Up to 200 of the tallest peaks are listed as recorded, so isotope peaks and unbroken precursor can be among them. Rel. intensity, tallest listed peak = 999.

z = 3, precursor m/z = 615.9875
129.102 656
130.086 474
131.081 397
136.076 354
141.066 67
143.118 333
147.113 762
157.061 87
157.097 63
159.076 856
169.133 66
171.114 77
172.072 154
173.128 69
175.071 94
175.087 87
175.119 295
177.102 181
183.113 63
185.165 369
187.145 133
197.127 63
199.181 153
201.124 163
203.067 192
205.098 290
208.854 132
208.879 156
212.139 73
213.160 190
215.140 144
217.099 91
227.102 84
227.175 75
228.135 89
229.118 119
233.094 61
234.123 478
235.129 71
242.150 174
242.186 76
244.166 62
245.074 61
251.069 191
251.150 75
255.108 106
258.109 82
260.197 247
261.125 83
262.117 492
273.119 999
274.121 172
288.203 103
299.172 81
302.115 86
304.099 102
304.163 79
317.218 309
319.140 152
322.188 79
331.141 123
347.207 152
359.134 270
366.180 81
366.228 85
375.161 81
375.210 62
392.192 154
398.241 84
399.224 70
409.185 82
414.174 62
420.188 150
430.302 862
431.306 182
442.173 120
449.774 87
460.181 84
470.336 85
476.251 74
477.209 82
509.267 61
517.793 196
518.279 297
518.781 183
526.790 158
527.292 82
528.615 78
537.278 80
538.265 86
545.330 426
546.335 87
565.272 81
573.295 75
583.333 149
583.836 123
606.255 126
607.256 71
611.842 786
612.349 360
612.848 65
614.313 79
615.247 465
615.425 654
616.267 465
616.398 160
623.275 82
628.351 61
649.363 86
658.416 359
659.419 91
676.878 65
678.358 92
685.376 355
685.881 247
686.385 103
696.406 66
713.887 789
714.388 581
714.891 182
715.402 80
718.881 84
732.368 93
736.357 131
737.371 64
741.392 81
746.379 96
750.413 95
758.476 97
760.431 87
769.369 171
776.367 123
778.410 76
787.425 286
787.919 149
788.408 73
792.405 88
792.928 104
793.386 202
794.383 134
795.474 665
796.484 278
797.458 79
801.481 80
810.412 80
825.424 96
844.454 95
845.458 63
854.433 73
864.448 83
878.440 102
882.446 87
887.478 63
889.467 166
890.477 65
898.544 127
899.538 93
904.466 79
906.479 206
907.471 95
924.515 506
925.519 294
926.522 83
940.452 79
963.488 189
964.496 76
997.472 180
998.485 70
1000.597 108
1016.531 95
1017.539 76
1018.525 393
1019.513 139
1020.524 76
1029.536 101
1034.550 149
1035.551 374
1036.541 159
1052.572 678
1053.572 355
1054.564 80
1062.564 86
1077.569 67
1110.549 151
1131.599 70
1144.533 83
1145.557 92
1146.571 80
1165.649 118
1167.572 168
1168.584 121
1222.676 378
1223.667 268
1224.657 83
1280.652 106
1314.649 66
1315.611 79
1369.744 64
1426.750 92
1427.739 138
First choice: TGNFGFGIQEHIDLGIK, 0.99
Elemental formula: C84H128N22O25 | Share of listed intensity explained: 56% | Measured neutral mass: 1844.941 Da | Order taken from the database: T1-G2
Ions assigned:
y1 +K: 147.11
y2 +I: 260.20
y3 +G: 317.22
y4 +L: 430.30
y5 +D: 545.33
y6 +I: 658.42
y7 +H: 795.47
y7++: 398.24
y8 +E: 924.52
y9 +Q: 1052.57
y9++: 526.79
y10 +I: 1165.65
y10++: 583.33
y11 +G: 1222.68
y11++: 611.84
y12 +F: 1369.74
y12++: 685.38
y13++ +G: 713.89
y14++ +F: 787.43
b2 +TG: 159.08
b3 +N: 273.12
b4 +F: 420.19
b5 +G: 477.21
y1-H2O: 129.10
y1-NH3: 130.09
y2-H2O: 242.19
y9-NH3: 1035.55
y9-NH3++: 518.28
y14-H2O++: 778.41
y16-NH3++: 864.45
b2-H2O: 141.07
b3-H2O: 255.11
b5-NH3: 460.18
b8-H2O: 776.37
a2: 131.08
a4: 392.19
int. GI-CO: 143.12
int. GI: 171.11
int. GN: 172.07
int. FG-CO: 177.10
int. ID-CO: 201.12
int. FG: 205.10
int. ID: 229.12
int. NF-CO: 234.12
int. IQ: 242.15
int. HI: 251.15
int. QE: 258.11
int. NF: 262.12
int. GIQ: 299.17
int. GNF: 319.14
int. HID: 366.18
int. IDLG: 399.22
int. FGFG: 409.19
int. NF-CO M+1: 235.13
b3 M+1: 274.12
y4 M+1: 431.31
y9-NH3++ M+1: 518.78
y9++ M+1: 527.29
y5 M+1: 546.34
y10++ M+1: 583.84
y11++ M+1: 612.35
y11++ M+2: 612.85
y6 M+1: 659.42
y12++ M+1: 685.88
y12++ M+2: 686.39
y13++ M+1: 714.39
y13++ M+2: 714.89
y7 M+1: 796.48
y8 M+1: 925.52
y8 M+2: 926.52
y9 M+1: 1053.57

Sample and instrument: This one is from Pocillopora acuta. Sample details: material: whole larvae (pool of 10); time: planula larva. The protease here was trypsin. Run on Q Exactive HF, fragmented with HCD.